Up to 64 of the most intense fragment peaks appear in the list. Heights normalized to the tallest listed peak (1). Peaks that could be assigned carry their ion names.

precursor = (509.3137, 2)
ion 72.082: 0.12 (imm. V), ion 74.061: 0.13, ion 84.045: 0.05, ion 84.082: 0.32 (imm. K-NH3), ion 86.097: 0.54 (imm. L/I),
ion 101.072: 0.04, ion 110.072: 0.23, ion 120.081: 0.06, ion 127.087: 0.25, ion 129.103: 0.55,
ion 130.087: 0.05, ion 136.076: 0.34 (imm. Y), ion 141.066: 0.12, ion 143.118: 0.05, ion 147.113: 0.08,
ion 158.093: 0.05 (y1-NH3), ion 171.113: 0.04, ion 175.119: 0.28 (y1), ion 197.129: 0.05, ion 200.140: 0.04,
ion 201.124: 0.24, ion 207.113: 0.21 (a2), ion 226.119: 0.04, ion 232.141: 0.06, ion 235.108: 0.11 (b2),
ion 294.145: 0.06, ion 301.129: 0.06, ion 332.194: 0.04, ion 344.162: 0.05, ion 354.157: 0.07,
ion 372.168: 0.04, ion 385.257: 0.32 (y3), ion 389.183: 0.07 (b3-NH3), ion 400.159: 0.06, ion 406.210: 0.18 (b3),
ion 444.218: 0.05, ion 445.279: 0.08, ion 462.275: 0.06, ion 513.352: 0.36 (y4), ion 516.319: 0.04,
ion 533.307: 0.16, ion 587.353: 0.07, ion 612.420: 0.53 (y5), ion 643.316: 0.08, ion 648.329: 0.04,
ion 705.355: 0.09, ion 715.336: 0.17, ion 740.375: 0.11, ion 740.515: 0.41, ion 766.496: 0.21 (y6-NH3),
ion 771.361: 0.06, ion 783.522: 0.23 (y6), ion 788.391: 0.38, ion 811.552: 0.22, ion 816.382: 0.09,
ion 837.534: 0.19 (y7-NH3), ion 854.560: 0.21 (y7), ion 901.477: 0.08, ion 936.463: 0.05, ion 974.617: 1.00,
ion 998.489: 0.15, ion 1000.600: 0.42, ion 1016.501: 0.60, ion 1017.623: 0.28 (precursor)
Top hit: YAK[+43.0058]VKPIR (prob. 0.90)
Calculated monoisotopic mass: 1016.6131 Da
Intensity explained: 40%
Bond coverage: 6 of 7
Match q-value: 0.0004
Precursor neutral mass: 1016.613 Da
Residues the ladder does not order: P6-I7

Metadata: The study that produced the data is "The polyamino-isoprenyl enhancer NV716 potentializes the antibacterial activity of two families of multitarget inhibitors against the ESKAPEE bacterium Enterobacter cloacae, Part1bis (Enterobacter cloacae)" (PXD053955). The biological source of the sample is Enterobacter cloacae. Digested with trypsin. The instrument in this experiment was Q Exactive Plus. Peaks come from MaxQuant's processed lists, in which most multiply charged fragments are given as 1+.